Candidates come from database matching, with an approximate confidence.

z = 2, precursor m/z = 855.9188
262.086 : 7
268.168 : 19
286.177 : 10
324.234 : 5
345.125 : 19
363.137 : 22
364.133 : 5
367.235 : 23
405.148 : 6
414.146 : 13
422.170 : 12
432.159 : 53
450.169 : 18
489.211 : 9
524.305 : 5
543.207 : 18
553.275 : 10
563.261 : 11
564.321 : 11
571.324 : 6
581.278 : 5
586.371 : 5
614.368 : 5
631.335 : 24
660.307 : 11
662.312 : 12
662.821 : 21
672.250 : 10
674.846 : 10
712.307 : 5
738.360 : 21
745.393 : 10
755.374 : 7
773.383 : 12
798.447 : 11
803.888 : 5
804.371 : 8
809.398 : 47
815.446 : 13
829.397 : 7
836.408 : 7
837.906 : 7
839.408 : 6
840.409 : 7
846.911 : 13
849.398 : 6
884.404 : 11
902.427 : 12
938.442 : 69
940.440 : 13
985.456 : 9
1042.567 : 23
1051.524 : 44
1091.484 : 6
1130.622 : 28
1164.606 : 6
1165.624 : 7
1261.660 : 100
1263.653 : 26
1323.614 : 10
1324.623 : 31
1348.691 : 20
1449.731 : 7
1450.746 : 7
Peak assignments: b2 262.086, b3-H2O 345.125, b3 363.137, a4 422.170, b4-H2O 432.159, b4 450.169, int PLLEA 524.305, y4 564.321, y10(2+) 631.335, b6 660.307, y11(2+) 674.846, y5 738.360, a7 745.393, b7-H2O 755.374, b7 773.383, y6 809.398, p-H2O(2+) 846.911, b8 902.427, y7 938.442, y8 1051.524, y9 1164.606, y10 1261.660, y11 1348.691, y12 1449.731, y12 isotope 1450.746
Peptide call: C[+71.0371]STSPLLEAC[+71.0371]EFLR - high, 99%
Mods: propionamide on C1 and propionamide on C10
Elemental formula: C73H119N19O24S2
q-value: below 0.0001
Measured neutral mass: 1709.823 Da

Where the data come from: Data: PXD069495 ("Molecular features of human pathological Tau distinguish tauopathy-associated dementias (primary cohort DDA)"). organism=Homo sapiens. Conditions of this sample: material: cerebral cortex; clinical group: Alzheimer disease; extract: sarkosyl-insoluble fraction. Proteins were cut into peptides with trypsin. Instrument used: timsTOF Pro.